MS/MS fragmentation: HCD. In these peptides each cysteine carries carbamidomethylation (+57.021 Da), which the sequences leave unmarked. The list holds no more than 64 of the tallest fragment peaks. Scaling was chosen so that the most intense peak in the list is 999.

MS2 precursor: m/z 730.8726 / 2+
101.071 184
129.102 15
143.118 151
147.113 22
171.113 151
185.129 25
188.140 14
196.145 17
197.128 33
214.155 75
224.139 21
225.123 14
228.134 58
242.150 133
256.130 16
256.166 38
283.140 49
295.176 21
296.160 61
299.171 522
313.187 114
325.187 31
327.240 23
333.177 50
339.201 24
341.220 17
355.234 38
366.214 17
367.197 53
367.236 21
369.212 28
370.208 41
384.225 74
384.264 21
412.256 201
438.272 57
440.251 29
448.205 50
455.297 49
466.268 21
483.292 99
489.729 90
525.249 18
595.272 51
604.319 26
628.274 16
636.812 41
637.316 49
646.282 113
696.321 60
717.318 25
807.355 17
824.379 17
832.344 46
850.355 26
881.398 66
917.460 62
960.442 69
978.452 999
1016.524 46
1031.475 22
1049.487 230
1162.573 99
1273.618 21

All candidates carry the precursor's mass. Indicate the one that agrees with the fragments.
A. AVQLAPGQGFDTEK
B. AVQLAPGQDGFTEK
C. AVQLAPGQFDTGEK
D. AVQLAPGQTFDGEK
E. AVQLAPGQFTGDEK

The answer is AVQLAPGQTFDGEK, option D. Matching b and y ions: 13 for A, 13 for B, 14 for C, 16 for D and 14 for E.

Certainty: 99%
Peak identities:
101.071 imm(Q)
129.102 y1-H2O
143.118 a2
147.113 y1
171.113 b2
185.129 internal-LA
214.155 internal-QL-CO
228.134 internal-VQ
242.150 internal-QL
283.140 internal-PGQ
299.171 b3
313.187 internal-QLA
333.177 y3
339.201 internal-LAPG
341.220 internal-VQL
412.256 b4
448.205 y4
455.297 a5
466.268 b5-NH3
483.292 b5
489.729 y9++
525.249 y10++
595.272 y5
636.812 y12-H2O++
637.316 y12-H2O++ isotope
646.282 internal-PGQTFD
696.321 y6
807.355 y7-NH3
824.379 y7
881.398 y8
960.442 y9-H2O
978.452 y9
1031.475 y10-H2O
1049.487 y10
1162.573 y11